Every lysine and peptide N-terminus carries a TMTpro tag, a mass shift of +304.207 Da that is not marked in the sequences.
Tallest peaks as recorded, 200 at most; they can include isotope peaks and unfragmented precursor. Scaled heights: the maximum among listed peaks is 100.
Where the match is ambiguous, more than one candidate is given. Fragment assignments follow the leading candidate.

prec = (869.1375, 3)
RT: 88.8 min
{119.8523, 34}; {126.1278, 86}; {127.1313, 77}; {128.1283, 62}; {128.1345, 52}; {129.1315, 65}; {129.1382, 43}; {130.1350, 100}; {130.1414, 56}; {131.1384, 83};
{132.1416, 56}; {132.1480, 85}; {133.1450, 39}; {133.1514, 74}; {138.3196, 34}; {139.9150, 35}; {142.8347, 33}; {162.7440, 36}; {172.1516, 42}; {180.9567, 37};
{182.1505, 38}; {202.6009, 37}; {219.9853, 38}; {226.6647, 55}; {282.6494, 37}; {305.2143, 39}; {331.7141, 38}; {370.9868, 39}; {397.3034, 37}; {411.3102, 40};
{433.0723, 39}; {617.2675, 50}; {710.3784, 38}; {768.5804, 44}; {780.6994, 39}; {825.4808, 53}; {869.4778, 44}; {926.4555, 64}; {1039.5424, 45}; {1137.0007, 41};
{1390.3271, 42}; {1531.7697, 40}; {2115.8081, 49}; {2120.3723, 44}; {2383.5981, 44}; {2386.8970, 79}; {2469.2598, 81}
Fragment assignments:
825.48: y5
710.38: b3 +QYN
926.46: b5 +SE
1039.54: b6 +I
305.21: cleaved tag
126.13: tag reporter
127.13: tag reporter
128.13: tag reporter
128.13: tag reporter
129.13: tag reporter
129.14: tag reporter
130.14: tag reporter
130.14: tag reporter
131.14: tag reporter
132.14: tag reporter
132.15: tag reporter
133.15: tag reporter
133.15: tag reporter
Likeliest peptide: QYNSEILEEAISVVMSGK
Confidence: toss-up
Could also be: -
Precursor neutral mass: 2604.391 Da

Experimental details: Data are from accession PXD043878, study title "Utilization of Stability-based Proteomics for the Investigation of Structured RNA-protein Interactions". Species of origin: Homo sapiens. Experimental condition: strain: LNCaP; material: nuclear lysate. Digestion was done with trypsin. Instrument = Orbitrap Exploris 480; fragmentation = HCD.